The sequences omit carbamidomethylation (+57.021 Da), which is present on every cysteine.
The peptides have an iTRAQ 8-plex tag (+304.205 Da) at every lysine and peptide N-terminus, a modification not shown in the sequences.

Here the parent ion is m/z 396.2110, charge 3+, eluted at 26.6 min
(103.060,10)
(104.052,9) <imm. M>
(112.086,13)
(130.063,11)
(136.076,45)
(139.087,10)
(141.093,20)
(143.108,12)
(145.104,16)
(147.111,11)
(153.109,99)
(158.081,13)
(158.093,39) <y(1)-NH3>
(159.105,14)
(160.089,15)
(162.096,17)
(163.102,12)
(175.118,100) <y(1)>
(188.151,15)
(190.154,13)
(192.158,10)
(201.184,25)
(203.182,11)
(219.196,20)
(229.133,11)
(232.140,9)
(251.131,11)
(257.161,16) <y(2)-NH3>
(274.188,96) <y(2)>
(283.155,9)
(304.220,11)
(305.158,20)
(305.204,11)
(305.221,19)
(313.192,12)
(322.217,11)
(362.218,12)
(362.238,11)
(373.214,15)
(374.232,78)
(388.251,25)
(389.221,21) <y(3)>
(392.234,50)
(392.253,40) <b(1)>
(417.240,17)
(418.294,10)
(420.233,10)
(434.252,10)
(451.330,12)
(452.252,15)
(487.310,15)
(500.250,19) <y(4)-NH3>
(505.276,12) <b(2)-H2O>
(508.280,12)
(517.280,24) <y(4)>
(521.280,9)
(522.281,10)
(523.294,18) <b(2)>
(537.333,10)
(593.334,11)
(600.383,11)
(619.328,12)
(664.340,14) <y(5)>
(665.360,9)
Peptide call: SMFQDVR
Confidence: high, 99%
Competing matches: none close
Mods: only the fixed ones
Elemental formula: C44[13C]7H83N14[15N]O15S
Calculated monoisotopic mass: 1185.6119 Da
Protein match: Cytosolic purine 5'-nucleotidase (NT5C2, A0ABI7W0A3)
Location: 231-237
Precursor neutral mass: 1185.611 Da

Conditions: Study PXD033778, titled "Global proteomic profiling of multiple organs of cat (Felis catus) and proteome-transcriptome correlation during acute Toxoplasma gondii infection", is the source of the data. organism=Felis catus. Recorded for this sample: time: 7 days post-infection. Digestion enzyme: trypsin. Tandem mass spectra were obtained on TripleTOF 5600.